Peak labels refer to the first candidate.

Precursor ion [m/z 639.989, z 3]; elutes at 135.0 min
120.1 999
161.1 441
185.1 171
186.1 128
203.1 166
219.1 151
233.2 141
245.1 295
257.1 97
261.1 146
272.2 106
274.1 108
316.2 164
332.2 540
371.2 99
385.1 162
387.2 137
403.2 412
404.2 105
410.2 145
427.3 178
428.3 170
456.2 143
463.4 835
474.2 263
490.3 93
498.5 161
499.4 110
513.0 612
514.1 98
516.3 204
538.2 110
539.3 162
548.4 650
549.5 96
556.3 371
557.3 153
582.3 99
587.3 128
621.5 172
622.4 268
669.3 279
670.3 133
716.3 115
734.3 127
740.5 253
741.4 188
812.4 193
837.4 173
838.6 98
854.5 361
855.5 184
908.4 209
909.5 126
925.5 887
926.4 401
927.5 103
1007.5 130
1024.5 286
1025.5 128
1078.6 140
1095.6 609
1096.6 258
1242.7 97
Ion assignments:
  161.1 y2
  427.3 b5
  556.3 b6
  669.3 b7
  740.5 b8
  854.5 b9
  925.5 b10
  463.4 b10(2+)
  1024.5 b11
  513.0 b11(2+)
  1095.6 b12
  548.4 b12(2+)
  1242.7 b13
  272.2 y3-H2O
  387.2 y4-H2O
  474.2 y5-H2O
  538.2 b6-H2O
  539.3 b6-NH3 or b12-H2O(2+)
  120.1 imm(F)
  557.3 b6 isotope
  670.3 b7 isotope
  855.5 b9 isotope
  926.4 b10 isotope
  1025.5 b11 isotope
  1096.6 b12 isotope
Best candidate: LGGAQEIANAVAFLASDEAA (99%)
Elemental formula: C83H132N22O30
Monoisotopic mass: 1916.9480 Da
Explained intensity: 58%
Backbone bonds with an ion: 10 of 19
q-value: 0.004
Measured neutral mass: 1916.945 Da
Termini: one end was not made by the enzyme

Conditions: Digestion protease: trypsin. Precursors were fragmented using HCD; instrument: Orbitrap Fusion. Expect fragment mass errors of up to 0.5 m/z.